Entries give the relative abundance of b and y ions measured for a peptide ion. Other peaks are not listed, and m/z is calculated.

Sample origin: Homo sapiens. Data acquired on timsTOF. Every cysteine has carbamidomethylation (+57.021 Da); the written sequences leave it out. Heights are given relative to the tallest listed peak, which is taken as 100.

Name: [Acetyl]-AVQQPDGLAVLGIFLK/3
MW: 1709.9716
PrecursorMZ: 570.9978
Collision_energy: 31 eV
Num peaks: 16
260.197 34 y2+
341.182 64 b3+
407.265 72 y3+
469.241 34 b4+
520.349 40 y4+
577.371 53 y5+
621.876 42 y12++
690.455 100 y6+
738.342 49 b7+
789.523 29 y7+
851.426 53 b8+
860.560 30 y8+
922.463 49 b9+
973.644 55 y9+
1021.531 73 b10+
1145.693 44 y11+

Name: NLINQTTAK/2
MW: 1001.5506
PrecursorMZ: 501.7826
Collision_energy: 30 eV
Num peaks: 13
218.150 24 y2+
228.134 18 b2+
319.198 33 y3+
341.218 39 b3+
420.245 43 y4+
455.261 17 b4+
548.304 22 y5+
662.347 99 y6+
684.367 7 b6+
775.431 100 y7+
785.415 20 b7+
856.452 7 b8+
888.515 6 y8+

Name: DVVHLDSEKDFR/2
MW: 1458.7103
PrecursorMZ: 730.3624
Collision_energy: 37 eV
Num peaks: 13
215.103 69 b2+
322.187 92 y2+
451.230 74 b4+
564.314 97 b5+
565.309 60 y4+
679.341 97 b6+
694.352 100 y5+
781.384 42 y6+
896.411 56 y7+
1009.495 77 y8+
1138.537 57 b10+
1146.554 92 y9+
1245.622 69 y10+

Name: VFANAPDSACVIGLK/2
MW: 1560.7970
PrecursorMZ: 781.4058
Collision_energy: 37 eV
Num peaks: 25
247.144 11 b2+
260.197 6 y2+
317.218 13 y3+
318.181 11 b3+
430.302 11 y4+
432.224 16 b4+
503.261 68 b5+
529.371 6 y5+
600.314 3 b6+
689.401 6 y6+
715.341 4 b7+
760.439 13 y7+
802.373 5 b8+
847.471 8 y8+
873.410 4 b9+
962.498 17 y9+
1033.441 11 b10+
1059.550 100 y10+
1130.587 19 y11+
1132.509 5 b11+
1244.630 9 y12+
1245.593 4 b12+
1302.615 5 b13+
1315.667 7 y13+
1462.736 3 y14+

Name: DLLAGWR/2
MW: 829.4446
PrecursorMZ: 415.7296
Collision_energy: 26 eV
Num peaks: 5
229.118 57 b2+
342.202 45 b3+
418.220 100 y3+
489.257 58 y4+
602.341 95 y5+

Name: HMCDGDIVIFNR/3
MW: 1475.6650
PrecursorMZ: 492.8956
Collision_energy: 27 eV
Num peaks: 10
218.619 53 y3++
436.230 47 y3+
544.164 31 b4+
549.314 91 y4+
601.186 16 b5+
648.383 36 y5+
716.213 100 b6+
761.467 50 y6+
829.297 64 b7+
928.365 21 b8+

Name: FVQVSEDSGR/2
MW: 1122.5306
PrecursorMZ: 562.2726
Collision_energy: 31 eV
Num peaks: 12
232.140 10 y2+
247.144 12 b2+
319.172 21 y3+
375.203 52 b3+
434.199 14 y4+
474.271 10 b4+
561.303 9 b5+
563.242 31 y5+
650.274 100 y6+
749.342 74 y7+
877.401 80 y8+
976.469 8 y9+

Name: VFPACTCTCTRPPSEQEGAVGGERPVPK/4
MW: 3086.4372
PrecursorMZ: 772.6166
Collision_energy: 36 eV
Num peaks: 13
244.166 46 y2+
247.144 66 b2+
298.698 100 y5++
391.730 79 y7++
575.265 20 b5+
596.388 60 y5+
676.312 71 b6+
770.392 29 y15++
774.841 17 b13++
782.452 34 y7+
839.473 36 y8+
938.542 33 y9+
1126.558 34 y21++